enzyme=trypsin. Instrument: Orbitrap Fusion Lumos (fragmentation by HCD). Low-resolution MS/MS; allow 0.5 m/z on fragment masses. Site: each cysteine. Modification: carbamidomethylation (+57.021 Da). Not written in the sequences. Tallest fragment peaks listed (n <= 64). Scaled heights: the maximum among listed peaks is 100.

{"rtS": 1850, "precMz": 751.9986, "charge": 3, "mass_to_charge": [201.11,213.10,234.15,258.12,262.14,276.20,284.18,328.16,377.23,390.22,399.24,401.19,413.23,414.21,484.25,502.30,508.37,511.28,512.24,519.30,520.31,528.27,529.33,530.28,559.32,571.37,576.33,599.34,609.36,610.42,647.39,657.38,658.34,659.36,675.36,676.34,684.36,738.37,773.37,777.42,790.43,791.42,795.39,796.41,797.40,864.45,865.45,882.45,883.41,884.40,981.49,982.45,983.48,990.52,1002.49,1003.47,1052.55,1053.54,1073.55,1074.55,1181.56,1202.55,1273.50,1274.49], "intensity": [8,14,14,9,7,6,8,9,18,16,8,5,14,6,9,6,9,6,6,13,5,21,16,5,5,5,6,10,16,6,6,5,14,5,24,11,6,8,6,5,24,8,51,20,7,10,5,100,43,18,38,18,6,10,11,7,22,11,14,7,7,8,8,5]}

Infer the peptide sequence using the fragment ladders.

The neutral mass calculated from the precursor m/z 751.9986 and charge 3+ is 2252.974 Da.

y fragments, read from the C-terminus, starting with one water and one proton (19.018):
y2 276.20: +257.18 = a mass that would fit A + W, or C(+57.02) + P, or E + K/Q, or R + T
y3 377.23: +101.03 = T
y4 508.37: +131.14 = M
y5 609.36: +100.99 = T
y6 738.37: +129.01 = E
y7 795.39: +57.02 = G
y8 882.45: +87.06 = S
y9 981.49: +99.04 = V
y10 1052.55: +71.06 = A
y11 1181.56: +129.01 = E
From the final y ion to the whole peptide (MH+): 1072.42 = unidentified residues

b ions in order from the N-terminus, measured from a proton (1.007):
b2 262.14: +261.13 = a mass that would fit C(+57.02) + T, or F + N, or M(+15.99) + N
b3 390.22: +128.08 = K/Q
b4 519.30: +129.08 = E
b5 576.33: +57.03 = G
b6 675.36: +99.03 = V
b? 1002.49: +327.13 = unidentified residues
b? 1073.55: +71.06 = A
b? 1202.55: +129.00 = E
b? 1273.50: +70.95 = A

Sequence with mass gaps: <gap 261.13>(K/Q)EGV<gap 327.13>AEAVSGETMT<gap 257.18>.

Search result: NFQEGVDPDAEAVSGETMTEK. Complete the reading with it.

NF accounts for the 261.13 gap (calc. 261.111).
DPD accounts for the 327.13 gap (calc. 327.107).
EK accounts for the 257.18 gap (calc. 257.138).
The whole peptide comes to 2252.974 Da, against 2252.974 measured.

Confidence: 99%
Assigned peaks: 234.15 = a2+, 258.12 = y2-H2O+, 262.14 = b2+, 276.20 = y2+, 377.23 = y3+, 390.22 = b3+, 508.37 = y4+, 519.30 = b4+, 520.31 = b4+ isotope, 528.27 = b10-H2O++, 559.32 = b5-NH3+, 576.33 = b5+, 609.36 = y5+, 610.42 = y5+ isotope, 647.39 = a6+, 657.38 = b6-H2O+, 658.34 = b6-NH3+, 659.36 = b6-NH3+ isotope, 675.36 = b6+, 676.34 = b6+ isotope, 684.36 = y13++, 738.37 = y6+, 773.37 = b7-NH3+, 777.42 = y7-H2O+, 790.43 = b7+ or y15++, 795.39 = y7+, 796.41 = y7+ isotope, 864.45 = y8-H2O+, 882.45 = y8+, 883.41 = y8+ isotope, 981.49 = y9+, 982.45 = y9+ isotope, 1002.49 = b9+, 1003.47 = b9+ isotope, 1052.55 = y10+, 1053.54 = y10+ isotope, 1073.55 = b10+, 1074.55 = b10+ isotope, 1181.56 = y11+, 1202.55 = b11+, 1273.50 = b12+, 1274.49 = b12+ isotope